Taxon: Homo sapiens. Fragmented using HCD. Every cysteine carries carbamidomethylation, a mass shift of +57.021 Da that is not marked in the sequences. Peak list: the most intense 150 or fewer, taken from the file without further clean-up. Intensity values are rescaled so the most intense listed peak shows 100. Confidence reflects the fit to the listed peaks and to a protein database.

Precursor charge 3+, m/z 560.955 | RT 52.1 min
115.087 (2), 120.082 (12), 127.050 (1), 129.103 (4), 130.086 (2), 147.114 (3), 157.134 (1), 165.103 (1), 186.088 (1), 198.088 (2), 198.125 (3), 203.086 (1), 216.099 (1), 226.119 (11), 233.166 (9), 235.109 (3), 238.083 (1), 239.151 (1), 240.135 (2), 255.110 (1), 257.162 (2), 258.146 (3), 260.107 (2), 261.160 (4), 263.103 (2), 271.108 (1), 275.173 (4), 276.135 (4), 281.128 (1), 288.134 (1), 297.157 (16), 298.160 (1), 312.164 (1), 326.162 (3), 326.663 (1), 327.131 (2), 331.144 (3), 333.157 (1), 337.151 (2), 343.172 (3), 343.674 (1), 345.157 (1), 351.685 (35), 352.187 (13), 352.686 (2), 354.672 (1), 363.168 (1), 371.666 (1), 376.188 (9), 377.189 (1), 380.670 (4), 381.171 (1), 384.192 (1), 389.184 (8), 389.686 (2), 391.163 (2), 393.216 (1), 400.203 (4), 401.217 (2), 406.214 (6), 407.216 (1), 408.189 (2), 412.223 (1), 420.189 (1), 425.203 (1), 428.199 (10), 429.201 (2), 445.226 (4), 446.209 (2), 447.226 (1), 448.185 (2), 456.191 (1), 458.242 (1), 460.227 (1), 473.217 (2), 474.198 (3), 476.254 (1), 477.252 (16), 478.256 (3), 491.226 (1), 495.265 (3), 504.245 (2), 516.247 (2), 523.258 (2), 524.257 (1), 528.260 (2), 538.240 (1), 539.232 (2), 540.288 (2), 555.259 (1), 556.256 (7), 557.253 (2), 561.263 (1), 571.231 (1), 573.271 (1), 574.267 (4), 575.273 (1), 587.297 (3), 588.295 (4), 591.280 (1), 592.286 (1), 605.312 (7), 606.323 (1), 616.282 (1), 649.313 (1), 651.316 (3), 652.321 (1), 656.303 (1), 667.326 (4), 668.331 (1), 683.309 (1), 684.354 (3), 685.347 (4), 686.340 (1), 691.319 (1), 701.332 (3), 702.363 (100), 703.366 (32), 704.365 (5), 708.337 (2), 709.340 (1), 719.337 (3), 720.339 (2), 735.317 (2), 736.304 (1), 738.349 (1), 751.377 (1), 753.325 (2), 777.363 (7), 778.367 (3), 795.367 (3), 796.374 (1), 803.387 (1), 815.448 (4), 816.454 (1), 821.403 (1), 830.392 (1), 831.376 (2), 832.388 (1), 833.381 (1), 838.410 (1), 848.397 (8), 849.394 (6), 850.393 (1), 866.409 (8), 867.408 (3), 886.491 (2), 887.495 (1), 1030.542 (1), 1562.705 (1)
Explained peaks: 147.114: y(1) | 275.173: y(2) | 406.214: y(3) | 477.252: y(4) | 605.312: y(5) | 702.363: y(6) | 351.685: y(6)^2 | 815.448: y(7) | 886.491: y(8) | 1030.542: y(10) | 261.160: b(2) | 376.188: b(3) | 523.258: b(4) | 651.316: b(5) | 708.337: b(6) | 795.367: b(7) | 866.409: b(8) | 129.103: y(1)-H2O | 130.086: y(1)-NH3 | 257.162: y(2)-H2O | 258.146: y(2)-NH3 | 389.184: y(3)-NH3 | 460.227: y(4)-NH3 | 343.172: y(6)-NH3^2 | 777.363: b(7)-H2O | 848.397: b(8)-H2O | 233.166: a(2) | 495.265: a(4) | 838.410: a(8) | 186.088: internal QG | 198.088: internal GSA-H2O | 198.125: internal PQ-CO | 203.086: internal AM | 216.099: internal GSA | 226.119: internal PQ | 235.109: internal DF-CO | 260.107: internal MQ | 263.103: internal DF | 276.135: internal FQ | 297.157: internal PQA | 331.144: internal QAM | 333.157: internal FQG | 391.163: internal DFQ | 420.189: internal FQGS | 428.199: internal PQAM | 448.185: internal DFQG | 504.245: internal LDFQ | 556.256: internal PQAMQ | 120.082: Imm-F | 298.160: internal PQA iso1 | 343.674: y(6)-NH3^2 iso1 | 352.187: y(6)^2 iso1 | 352.686: y(6)^2 iso2 | 377.189: b(3) iso1 | 407.216: y(3) iso1 | 429.201: internal PQAM iso1 | 478.256: y(4) iso1 | 524.257: b(4) iso1 | 652.321: b(5) iso1 | 703.366: y(6) iso1 | 704.365: y(6) iso2 | 709.340: b(6) iso1 | 778.367: b(7)-H2O iso1 | 796.374: b(7) iso1 | 816.454: y(7) iso1 | 849.394: b(8)-H2O iso1 | 850.393: b(8)-H2O iso2 | 867.408: b(8) iso1 | 887.495: y(8) iso1
Match: FLDFQGSAIPQAMQK, probability 0.99
Modifications: none; Chemical formula: C76H117N19O22S; Calculated monoisotopic mass: 1679.8341 Da; Explained intensity: 78%; Taxon: Homo sapiens; Observed mass: 1679.843 Da; Order not fixed by the main ion series: F1-L2